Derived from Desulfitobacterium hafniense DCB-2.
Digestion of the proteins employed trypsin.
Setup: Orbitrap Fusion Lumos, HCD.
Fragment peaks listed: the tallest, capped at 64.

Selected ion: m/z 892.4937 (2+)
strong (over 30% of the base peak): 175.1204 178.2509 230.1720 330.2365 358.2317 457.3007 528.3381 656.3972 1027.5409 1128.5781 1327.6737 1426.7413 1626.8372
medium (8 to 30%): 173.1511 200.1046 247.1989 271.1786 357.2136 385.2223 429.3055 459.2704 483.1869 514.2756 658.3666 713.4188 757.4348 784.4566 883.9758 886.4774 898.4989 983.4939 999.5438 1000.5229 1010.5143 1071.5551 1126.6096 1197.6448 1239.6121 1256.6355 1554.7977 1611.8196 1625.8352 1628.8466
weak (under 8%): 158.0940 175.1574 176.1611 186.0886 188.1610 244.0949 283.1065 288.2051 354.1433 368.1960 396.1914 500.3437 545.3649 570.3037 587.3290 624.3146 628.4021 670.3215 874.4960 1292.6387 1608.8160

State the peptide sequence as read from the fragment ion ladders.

The precursor ion at m/z 892.4937 carries charge 2+, so its neutral mass is 1782.973 Da.

y ladder (C-terminus first), start = water + proton (19.018):
y1 175.1204: +156.1026 = R
y2 288.2051: +113.0847 = L/I
y4 459.2704: +171.0653 = maybe G + N; order not shown
y5 587.3290: +128.0586 = Q
y6 658.3666: +71.0376 = A
y7 757.4348: +99.0682 = V
y8 886.4774: +129.0426 = E
y9 1000.5229: +114.0455 = N
y10 1071.5551: +71.0322 = A
y11 1128.5781: +57.0230 = G
y12 1256.6355: +128.0574 = Q
y13 1327.6737: +71.0382 = A
y14 1426.7413: +99.0676 = V
Final y -> MH+: 357.24 = Q with the terminal +229.16

b series, reading in from the N-terminus, initial value a proton (1.007):
b1 358.2317: +357.2244 = Q with the terminal +229.16
b2 457.3007: +99.0690 = V
b3 528.3381: +71.0374 = A
b4 656.3972: +128.0591 = Q
b5 713.4188: +57.0216 = G
b6 784.4566: +71.0378 = A
b7 898.4989: +114.0423 = N
b8 1027.5409: +129.0420 = E
b9 1126.6096: +99.0687 = V
b10 1197.6448: +71.0352 = A

Reading, N- to C-terminus: (+229.16)-QVAQGANEVAQ(171.0653 Da)LR (unresolved stretches are given as masses). Leu and Ile weigh the same, so both are written L.

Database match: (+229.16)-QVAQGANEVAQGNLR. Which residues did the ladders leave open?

Gap 171.0653 -> GN (171.064)
Its calculated mass is 1782.954 Da, and the precursor gives 1782.973.

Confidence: very high
Fragment annotation:
158.09	y1-NH3+
175.12	y1+
186.09	int. QG
200.10	int. AQ
230.17	whole tag
244.09	int. NE
271.18	y2-NH3+
288.21	y2+
330.24	a1+
358.23	b1+
385.22	y3-NH3+
429.31	a2+
457.30	b2+
459.27	y4+
500.34	a3+
528.34	b3+
570.30	y5-NH3+
587.33	y5+
628.40	a4+
656.40	b4+
658.37	y6+
713.42	b5+
757.43	y7+
784.46	b6+
883.98	prec-NH3++
886.48	y8+
898.50	b7+
983.49	y9-NH3+
999.54	a8+
1000.52	y9+
1010.51	b8-NH3+
1027.54	b8+
1071.56	y10+
1126.61	b9+
1128.58	y11+
1197.64	b10+
1239.61	y12-NH3+
1256.64	y12+
1327.67	y13+
1426.74	y14+